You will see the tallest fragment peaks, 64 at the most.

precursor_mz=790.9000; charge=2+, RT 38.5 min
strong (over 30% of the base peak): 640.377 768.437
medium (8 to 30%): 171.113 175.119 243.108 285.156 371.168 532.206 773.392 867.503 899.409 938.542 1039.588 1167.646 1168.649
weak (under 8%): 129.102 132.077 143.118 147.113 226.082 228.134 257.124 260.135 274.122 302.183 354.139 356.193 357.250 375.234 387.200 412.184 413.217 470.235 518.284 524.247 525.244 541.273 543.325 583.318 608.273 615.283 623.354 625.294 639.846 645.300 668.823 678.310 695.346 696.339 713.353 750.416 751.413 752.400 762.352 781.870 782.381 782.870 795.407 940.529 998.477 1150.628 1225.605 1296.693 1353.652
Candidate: VQQNIVHFGGNPDR
Confidence in the match: 0.99
Alternative assignments: none
Theoretical neutral mass: 1579.7855 Da | Precursor mass error: -0.1 ppm | Share of listed intensity explained: 15% | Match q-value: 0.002 | From protein: Pyrethroid hydrolase Ces2e (Ces2e, Q8BK48) | Location: 208-221 | Neutral mass: 1579.785 Da | Residues whose order the peaks leave open: V1-Q2, G9-N11, P12-D13
What each peak is: y8 (899.409), y1 (175.119), y9 (998.477), b2 (228.134), y7 (762.352), parent-NH3++ (782.381), y6 (615.283), b3 (356.193), b4 (470.235), b5 (583.318), y12 (1353.652), y11 (1225.605), y12-NH3++ (668.823), y3 (387.200)

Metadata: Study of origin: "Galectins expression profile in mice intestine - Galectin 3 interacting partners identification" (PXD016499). Taxon: Mus musculus. Experimental condition: strain: C57BL/6; material: jejunum enterocytes. The digestion used trypsin. Fragmentation was done with HCD.